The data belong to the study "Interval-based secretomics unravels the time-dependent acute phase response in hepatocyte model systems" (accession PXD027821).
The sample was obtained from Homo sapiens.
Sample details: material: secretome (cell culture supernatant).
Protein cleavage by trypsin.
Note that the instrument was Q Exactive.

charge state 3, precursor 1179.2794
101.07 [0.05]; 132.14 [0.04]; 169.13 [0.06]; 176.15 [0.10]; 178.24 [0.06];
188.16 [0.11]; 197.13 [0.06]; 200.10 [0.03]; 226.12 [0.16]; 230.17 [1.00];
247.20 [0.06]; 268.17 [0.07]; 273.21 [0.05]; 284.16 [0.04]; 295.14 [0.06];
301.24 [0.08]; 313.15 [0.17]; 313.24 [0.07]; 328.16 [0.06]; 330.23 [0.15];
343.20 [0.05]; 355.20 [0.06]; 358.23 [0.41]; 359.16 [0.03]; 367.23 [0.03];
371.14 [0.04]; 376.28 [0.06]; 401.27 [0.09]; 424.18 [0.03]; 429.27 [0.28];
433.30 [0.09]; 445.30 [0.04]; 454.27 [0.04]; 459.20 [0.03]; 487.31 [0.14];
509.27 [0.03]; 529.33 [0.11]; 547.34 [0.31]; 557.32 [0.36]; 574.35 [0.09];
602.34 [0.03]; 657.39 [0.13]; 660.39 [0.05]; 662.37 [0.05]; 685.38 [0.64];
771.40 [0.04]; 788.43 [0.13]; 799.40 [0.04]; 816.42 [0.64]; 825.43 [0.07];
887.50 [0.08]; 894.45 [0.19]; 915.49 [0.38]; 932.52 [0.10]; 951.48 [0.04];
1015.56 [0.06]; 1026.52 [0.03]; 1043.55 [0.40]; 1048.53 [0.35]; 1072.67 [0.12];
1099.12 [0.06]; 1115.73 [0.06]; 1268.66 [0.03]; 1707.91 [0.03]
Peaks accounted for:
y1 +K(tmt)	376.28
y2 +G	433.30
y3 +N	547.34
y4 +D	662.37
y5 +Y	825.43
b1 +(tmt)-Q	358.23
b2 +A	429.27
b3 +Q	557.32
b4 +Q	685.38
b5 +M	816.42
b6 +V	915.49
b7 +Q	1043.55
b9 +PQ	1268.66
b5-NH3	799.40
b7-NH3	1026.52
a1	330.23
a2	401.27
a3	529.33
a4	657.39
a5	788.43
a6	887.50
a7	1015.56
internal PV	197.13
internal AQ	200.10
internal QP	226.12
internal PVA	268.17
internal SPV	284.16
internal PQS-H2O	295.14
internal PQS	313.15
internal AQQ	328.16
internal SPVA	355.20
internal PVAV	367.23
internal SK(tmt)	445.30
internal PVAVS	454.27
internal AQQM	459.20
internal PQSPV	509.27
internal SQSK(tmt)	660.39
intact tag	230.17
Peptide call: (tmt)-QAQQMVQPQSPVAVSQSK(tmt)P(ox)GC(cam)YDNGK(tmt) (0.90); else (tmt)-QAQQMVQPQSP(ox)VAVSQSK(tmt)PGC(cam)YDNGK(tmt) (0.05)
Chemical formula: C142[13C]12H250N39[15N]3O48S2 | Calculated mass: 3534.8168 Da | Precursor error: -0.1 ppm | Matched intensity: 76% | Cleavages seen: 13 of 25 | Protein match: Fibronectin (FN1, P02751) | Position in protein: 32-57 | Protein's organism: Homo sapiens | Measured neutral mass: 3534.816 Da | Stretches of unproven order: P8-Q9, S10-C21